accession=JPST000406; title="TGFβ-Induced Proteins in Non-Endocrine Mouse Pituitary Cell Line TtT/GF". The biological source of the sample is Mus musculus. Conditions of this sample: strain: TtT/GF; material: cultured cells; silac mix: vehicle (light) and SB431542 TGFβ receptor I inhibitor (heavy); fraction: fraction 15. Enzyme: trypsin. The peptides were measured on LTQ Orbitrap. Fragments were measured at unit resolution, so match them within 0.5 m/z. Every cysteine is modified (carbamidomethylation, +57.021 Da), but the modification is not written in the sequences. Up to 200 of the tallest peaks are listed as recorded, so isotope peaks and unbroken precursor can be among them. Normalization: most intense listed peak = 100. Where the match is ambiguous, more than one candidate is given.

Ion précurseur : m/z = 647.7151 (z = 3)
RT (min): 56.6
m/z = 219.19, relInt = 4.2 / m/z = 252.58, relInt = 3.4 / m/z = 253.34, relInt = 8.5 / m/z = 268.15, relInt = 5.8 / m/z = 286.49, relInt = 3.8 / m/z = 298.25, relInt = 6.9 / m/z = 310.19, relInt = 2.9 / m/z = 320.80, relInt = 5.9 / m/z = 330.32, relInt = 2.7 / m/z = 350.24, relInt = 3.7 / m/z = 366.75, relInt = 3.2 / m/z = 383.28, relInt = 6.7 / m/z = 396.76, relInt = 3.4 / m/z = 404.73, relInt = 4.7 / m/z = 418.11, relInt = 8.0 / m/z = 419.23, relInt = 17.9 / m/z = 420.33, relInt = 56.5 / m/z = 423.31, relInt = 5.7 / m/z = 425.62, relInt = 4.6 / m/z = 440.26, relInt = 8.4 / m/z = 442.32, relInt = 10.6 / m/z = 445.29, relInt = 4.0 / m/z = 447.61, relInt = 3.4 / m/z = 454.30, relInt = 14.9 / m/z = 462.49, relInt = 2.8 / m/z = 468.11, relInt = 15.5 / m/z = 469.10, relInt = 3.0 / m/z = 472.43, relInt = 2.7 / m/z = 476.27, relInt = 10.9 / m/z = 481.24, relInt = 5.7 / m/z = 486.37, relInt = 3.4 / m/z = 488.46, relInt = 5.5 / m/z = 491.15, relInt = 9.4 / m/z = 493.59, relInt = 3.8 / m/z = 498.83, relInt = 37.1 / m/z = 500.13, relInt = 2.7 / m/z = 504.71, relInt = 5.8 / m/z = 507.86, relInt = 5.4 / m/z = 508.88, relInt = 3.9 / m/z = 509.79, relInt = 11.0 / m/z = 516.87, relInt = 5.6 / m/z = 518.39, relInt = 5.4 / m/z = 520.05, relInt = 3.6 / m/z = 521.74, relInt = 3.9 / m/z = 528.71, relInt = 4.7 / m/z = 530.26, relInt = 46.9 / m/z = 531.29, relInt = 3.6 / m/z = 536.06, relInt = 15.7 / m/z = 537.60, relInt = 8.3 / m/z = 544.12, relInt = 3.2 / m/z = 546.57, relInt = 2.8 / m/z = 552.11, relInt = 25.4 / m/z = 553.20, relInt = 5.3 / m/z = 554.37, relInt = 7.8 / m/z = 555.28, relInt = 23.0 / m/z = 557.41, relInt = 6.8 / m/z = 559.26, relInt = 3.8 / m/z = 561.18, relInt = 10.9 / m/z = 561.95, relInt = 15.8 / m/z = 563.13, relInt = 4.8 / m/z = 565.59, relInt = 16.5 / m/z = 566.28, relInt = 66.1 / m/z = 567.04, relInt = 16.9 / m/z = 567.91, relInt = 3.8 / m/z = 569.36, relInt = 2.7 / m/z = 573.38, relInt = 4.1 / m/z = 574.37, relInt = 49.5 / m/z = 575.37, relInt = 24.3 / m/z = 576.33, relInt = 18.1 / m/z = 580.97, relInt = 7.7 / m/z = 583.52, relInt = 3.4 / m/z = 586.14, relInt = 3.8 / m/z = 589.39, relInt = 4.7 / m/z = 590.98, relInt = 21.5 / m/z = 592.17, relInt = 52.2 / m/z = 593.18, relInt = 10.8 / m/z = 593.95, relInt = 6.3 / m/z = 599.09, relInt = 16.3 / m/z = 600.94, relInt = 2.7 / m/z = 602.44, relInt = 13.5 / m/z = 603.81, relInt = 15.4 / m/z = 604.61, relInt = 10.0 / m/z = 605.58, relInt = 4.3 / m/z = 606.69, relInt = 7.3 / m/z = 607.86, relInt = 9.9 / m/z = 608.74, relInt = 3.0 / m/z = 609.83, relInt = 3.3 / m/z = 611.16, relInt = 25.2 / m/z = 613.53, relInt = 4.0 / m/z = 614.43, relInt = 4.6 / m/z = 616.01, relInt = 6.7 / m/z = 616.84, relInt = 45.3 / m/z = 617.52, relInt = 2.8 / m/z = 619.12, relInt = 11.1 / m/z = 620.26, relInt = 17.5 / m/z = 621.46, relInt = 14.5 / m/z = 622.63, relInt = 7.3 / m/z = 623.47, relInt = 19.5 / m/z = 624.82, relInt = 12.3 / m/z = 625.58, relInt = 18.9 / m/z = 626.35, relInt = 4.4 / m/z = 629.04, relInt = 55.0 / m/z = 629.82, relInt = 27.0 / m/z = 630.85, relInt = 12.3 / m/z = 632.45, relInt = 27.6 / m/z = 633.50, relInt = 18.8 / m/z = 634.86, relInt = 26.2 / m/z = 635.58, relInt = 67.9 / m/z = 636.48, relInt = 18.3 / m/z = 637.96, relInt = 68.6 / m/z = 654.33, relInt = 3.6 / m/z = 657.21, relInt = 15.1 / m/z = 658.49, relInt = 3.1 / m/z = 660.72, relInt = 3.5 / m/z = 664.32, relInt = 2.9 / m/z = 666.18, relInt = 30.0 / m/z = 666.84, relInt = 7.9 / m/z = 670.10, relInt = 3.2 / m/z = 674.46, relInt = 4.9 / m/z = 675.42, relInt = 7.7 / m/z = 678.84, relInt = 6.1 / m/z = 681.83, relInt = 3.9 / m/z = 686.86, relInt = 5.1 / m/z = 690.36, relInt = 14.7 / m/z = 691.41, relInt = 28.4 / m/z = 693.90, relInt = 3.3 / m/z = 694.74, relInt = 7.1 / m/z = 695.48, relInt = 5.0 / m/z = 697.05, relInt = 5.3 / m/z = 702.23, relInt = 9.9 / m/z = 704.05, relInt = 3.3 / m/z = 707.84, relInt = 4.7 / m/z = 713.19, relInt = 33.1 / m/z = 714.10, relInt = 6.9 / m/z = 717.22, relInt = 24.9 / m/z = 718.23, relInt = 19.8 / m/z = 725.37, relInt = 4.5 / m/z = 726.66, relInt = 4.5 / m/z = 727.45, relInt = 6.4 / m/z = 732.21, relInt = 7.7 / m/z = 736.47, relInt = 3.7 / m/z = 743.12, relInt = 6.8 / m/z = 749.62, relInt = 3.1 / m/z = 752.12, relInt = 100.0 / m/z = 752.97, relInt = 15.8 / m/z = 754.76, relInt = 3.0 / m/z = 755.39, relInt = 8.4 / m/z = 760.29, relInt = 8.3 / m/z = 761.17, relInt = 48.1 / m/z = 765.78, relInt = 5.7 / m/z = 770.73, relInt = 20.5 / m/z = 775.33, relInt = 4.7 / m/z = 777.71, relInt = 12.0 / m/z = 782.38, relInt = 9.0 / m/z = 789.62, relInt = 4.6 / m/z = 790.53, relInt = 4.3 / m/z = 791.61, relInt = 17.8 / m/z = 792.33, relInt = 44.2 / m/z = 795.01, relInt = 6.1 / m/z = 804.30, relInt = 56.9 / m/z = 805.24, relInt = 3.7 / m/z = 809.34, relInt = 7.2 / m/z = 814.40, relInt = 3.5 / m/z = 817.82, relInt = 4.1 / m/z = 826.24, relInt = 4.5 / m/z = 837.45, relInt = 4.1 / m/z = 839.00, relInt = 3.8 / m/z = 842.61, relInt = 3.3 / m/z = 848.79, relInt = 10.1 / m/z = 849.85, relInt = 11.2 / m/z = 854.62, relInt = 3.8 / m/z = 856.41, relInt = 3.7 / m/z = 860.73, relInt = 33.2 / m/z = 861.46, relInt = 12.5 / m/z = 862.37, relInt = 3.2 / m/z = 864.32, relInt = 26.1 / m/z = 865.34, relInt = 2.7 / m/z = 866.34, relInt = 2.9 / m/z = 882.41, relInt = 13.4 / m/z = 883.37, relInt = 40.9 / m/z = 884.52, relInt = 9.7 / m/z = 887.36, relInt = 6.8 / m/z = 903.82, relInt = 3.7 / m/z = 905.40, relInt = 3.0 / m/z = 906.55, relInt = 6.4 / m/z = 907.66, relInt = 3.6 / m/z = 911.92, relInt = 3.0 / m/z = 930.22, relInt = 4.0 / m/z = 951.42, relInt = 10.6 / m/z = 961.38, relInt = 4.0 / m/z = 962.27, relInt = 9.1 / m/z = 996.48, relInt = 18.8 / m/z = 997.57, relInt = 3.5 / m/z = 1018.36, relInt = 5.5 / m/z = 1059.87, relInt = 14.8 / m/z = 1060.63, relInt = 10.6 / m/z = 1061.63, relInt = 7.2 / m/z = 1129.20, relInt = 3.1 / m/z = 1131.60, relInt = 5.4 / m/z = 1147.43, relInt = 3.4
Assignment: EIGTHK[+6.0201]PLPGITVGDIGPK[+6.0201] (0.99)
Chemical formula: C75[13C]12H145N23O26
Calculated mass: 1940.1134 Da
Error: +5.2 ppm
Intensity explained: 17%
Bond coverage: 8 of 18
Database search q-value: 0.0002
Peak assignments:
- 420.33: y4
- 530.26: y11 2+
- 592.17: y6
- 593.18: y6 13C
- 616.84: b12-H2O 2+
- 635.58: y13 2+
- 691.41: y7
- 761.17: b15 2+
- 792.33: y8
- 849.85: y17 2+
- 882.41: b8
- 905.40: y9